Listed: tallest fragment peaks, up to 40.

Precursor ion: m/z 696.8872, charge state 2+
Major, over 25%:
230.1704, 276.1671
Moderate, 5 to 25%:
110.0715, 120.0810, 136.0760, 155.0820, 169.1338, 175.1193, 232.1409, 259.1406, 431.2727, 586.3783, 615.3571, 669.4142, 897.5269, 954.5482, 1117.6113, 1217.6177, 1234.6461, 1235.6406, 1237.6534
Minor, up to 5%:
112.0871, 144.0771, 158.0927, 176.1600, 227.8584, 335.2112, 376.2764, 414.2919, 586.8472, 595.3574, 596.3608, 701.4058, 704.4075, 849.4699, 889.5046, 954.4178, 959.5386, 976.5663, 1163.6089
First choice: YGPVDK[+229.1629]LDTR
Match probability: 0.99
Mods: a TMT 6/10/11-plex tag on K6; Elemental formula: C59[13C]4H102N15[15N]O19; Error: -0.9 ppm; Matched intensity: 71%; Cleavages seen: 7 of 9; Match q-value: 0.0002
Fragment annotation:
y2	276.1671
intact tag	230.1704
b8	1117.6113
y1	175.1193
immonium Y	136.0760
internal DK[+229.1629]L	586.3783
y5++	431.2727
y2-NH3	259.1406
y9++	615.3571
internal PVDK[+229.1629]LD	897.5269
internal PVDK[+229.1629]	669.4142
internal GP	155.0820
y8++	586.8472
b6	889.5046
immonium R-NH3	112.0871
internal DK[+229.1629]LD	701.4058
y1-NH3	158.0927
y6	976.5663
y6-NH3	959.5386

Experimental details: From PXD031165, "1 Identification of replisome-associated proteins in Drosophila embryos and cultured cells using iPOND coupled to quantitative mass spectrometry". Taxonomy: Drosophila melanogaster. Protease used: trypsin. MS/MS fragmentation: HCD.